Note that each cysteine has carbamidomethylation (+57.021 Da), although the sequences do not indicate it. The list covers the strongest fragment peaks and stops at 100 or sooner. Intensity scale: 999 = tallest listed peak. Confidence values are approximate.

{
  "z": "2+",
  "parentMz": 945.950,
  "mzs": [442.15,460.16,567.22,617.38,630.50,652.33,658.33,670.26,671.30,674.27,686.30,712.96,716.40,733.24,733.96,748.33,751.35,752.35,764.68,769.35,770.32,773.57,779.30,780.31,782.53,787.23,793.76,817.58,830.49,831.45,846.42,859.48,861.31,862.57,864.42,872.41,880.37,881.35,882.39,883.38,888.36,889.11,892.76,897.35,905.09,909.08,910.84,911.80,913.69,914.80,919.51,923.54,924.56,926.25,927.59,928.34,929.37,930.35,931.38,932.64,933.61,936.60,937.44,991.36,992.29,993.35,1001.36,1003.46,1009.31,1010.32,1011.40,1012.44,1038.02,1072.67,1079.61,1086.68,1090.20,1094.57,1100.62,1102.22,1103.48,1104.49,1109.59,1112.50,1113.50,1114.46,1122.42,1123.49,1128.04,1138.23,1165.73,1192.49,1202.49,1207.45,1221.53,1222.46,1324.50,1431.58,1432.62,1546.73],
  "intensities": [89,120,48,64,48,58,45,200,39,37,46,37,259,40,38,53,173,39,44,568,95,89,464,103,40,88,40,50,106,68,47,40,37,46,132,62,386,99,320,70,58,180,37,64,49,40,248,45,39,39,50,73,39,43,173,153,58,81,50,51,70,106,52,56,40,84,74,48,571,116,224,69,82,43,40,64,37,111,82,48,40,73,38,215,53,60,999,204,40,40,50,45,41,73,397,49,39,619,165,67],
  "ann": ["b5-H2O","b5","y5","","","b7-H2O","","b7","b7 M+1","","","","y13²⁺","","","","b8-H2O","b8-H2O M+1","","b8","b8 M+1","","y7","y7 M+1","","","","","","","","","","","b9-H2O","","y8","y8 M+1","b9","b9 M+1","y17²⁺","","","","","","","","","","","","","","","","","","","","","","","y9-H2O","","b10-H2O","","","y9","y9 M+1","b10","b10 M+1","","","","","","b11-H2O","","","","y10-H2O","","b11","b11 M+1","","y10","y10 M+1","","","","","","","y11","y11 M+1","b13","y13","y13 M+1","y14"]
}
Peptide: DGTADPIVIETPDSGEFK (prob. 0.99)
PTMs: none | Molecular formula: C82H127N19O32 | Theoretical neutral mass: 1889.8895 Da | Share of listed intensity explained: 66% | Bond coverage: 9 of 17 | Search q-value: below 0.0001 | Order not fixed by the main ion series: G2-A4, P6-I7, P12-D13, S14-K18

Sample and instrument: The sample was sourced from Magallana gigas. The sample: material: gill mitochondria; extract: phosphoprotein-enriched mitochondrial proteins. Digestion of the proteins employed trypsin. Fragment masses are of low resolution, good to about 0.5 m/z.